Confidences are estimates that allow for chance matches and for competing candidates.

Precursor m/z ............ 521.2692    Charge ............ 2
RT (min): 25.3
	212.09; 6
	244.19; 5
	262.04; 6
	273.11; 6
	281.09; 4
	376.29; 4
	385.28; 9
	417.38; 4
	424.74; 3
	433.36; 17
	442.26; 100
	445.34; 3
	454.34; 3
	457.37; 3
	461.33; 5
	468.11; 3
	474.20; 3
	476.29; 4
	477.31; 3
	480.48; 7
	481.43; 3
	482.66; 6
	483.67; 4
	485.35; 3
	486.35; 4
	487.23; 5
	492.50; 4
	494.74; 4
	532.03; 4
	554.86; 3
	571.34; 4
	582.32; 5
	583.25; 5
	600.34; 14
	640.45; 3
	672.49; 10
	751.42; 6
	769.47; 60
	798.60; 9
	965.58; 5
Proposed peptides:
1. SANPTEPGIR [very strong]
Monoisotopic mass: 1040.5251 Da
Mass error: -1.2 ppm
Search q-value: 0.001
Interpreted peaks:
442.26 y4
571.34 y5 +E
672.49 y6 +T
769.47 y7 +P
385.28 y7^2
273.11 b3 +SAN
600.34 b6 +PTE
751.42 y7-H2O
433.36 y8-H2O^2
582.32 b6-H2O
583.25 b6-NH3

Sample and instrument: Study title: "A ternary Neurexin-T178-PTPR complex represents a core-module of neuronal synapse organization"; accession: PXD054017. The study covers Mus musculus and Rattus norvegicus. Multi-epitope affinity purifications with many antibodies against synaptic proteins, using solubilized mouse brain membranes, were analysed by label-free MS to map trans-synaptic protein networks; IgG and target-knockout APs serve as negative controls. Knockdown of the tetraspanin T178B in cultured neurons tested its role in the Neurexin-T178-PTPR core module. Sample details: material: brain membrane fraction; treatment: affinity purification with anti-NRX3; method: Orbitrap Elite, CID top10. Cleaved with trypsin. The peptide ions were fragmented by CID. Low-resolution MS/MS; allow 0.5 m/z on fragment masses.